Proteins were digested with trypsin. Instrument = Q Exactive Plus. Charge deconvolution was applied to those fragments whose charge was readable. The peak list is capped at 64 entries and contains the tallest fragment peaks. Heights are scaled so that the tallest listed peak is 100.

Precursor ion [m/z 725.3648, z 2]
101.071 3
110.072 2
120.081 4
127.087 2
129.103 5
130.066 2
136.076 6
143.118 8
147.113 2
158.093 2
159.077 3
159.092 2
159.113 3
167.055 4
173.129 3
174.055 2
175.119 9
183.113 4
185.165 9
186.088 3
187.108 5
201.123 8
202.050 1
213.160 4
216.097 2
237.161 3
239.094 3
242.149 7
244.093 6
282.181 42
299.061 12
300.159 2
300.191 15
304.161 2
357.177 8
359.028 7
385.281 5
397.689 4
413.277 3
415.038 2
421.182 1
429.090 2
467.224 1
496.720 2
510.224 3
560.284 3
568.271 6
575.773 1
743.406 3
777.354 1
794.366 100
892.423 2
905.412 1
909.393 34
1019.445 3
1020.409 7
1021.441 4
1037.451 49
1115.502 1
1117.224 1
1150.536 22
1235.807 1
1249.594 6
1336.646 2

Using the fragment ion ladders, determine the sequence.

Precursor at m/z 725.3648 and 2+, hence neutral mass 1448.715 Da.

Here is the y series, read from the C-terminus and starting from water plus a proton (19.018):
y1 175.119: +156.101 = R
y2 304.161: +129.042 = E
y3 467.224: +163.063 = Y
y4 568.271: +101.047 = T
y6 794.366: +226.095 = a mass that would fit E + P
y7 909.393: +115.027 = D
y8 1037.451: +128.058 = Q
y9 1150.536: +113.085 = L/I
y10 1249.594: +99.058 = V
y11 1336.646: +87.052 = S
Remaining mass between the last y ion and MH+: 113.08 = L/I

b series, read from the N-terminus, starting from a proton (1.007):
b2 201.123: +200.116 = a mass that would fit L/I + S, or T + V
b3 300.191: +99.068 = V
b4 413.277: +113.086 = L/I

Together the steps give LSVLQD<gap 226.095>TYER, with each open stretch written as its mass. Leu and Ile weigh the same, so both are written L.

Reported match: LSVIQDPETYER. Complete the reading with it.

226.095: PE, 226.095 by calculation
Calculated mass 1448.715 Da; observed 1448.715 Da.

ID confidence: secure, 99%
Peak labels: immonium Q 101.071, immonium Y 136.076, y1-17 158.093, int SV-28 159.113, a2 173.129, y1 175.119, b2-18 183.113, int VI-28 185.165, int SV 187.108, b2 201.123, int VI 213.160, int QD-28 216.097, int IQ 242.149, int QD 244.093, b3-18 282.181, b3 300.191, y2 304.161, int IQD 357.177, a4 385.281, y6^2 397.689, b4 413.277, y3 467.224, y8-18^2 510.224, y4 568.271, y9^2 575.773, y6 794.366, y7 909.393, y8-18 1019.445, y8 1037.451, y9 1150.536, y10 1249.594, y11 1336.646